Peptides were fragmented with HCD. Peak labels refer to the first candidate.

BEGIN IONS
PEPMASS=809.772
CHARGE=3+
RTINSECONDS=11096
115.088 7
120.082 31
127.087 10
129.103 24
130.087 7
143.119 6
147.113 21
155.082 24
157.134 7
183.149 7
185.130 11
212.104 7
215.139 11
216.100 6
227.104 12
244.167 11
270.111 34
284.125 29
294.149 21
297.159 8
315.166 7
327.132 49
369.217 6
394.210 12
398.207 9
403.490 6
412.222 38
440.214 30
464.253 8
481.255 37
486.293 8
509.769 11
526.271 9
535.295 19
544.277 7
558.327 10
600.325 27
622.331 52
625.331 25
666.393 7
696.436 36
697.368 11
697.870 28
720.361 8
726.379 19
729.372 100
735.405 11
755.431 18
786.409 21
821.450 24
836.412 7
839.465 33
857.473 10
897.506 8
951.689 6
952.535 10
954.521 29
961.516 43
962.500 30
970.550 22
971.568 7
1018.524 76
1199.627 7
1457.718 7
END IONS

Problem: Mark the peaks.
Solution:
- y1 +K, 147.113
- y2 +M[Oxidation], 294.149
- y4 +AV, 464.253
- y5 +A, 535.295
- y6 +S, 622.331
- y7 +I, 735.405
- y9 +PE, 961.516
- y9 2+, 481.255
- y10 +G, 1018.524
- y10 2+, 509.769
- y15, 1457.718
- y15 2+, 729.372
- b3 +TGG, 216.100
- b4 +V, 315.166
- b6 +QT, 544.277
- b9 +VTL, 857.473
- b10 +I, 970.550
- y1-H2O, 129.103
- y1-NH3, 130.087
- y6-CH4SO, 558.327
- y9-CH4SO, 897.506
- y10-CH4SO, 954.521
- y15-CH4SO 2+, 697.368
- y15-H2O 2+, 720.361
- b4-H2O, 297.159
- b6-H2O, 526.271
- b7-H2O, 625.331
- b8-H2O, 726.379
- b9-H2O, 839.465
- b10-H2O, 952.535
- internal-PG-CO, 127.087
- internal-PG, 155.082
- internal-TL, 215.139
- internal-PE, 227.104
- internal-PGD, 270.111
- internal-GPE, 284.125
- internal-PGDG, 327.132
- internal-PGDGI, 440.214

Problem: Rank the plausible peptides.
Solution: {"TGGVQTVTLIPGDGIGPEISAAVM[Oxidation]K": 0.99}

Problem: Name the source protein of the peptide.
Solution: Isocitrate dehydrogenase [NAD] subunit alpha, mitochondrial (IDH3A, P50213), residues 28 to 52.

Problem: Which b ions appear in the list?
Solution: b3, b4, b6, b9 and b10.

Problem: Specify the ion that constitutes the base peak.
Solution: The peak at m/z 729.372 is the ion y15 2+, which here means the last 15 residues (PGDGIGPEISAAVMK), charge 2+.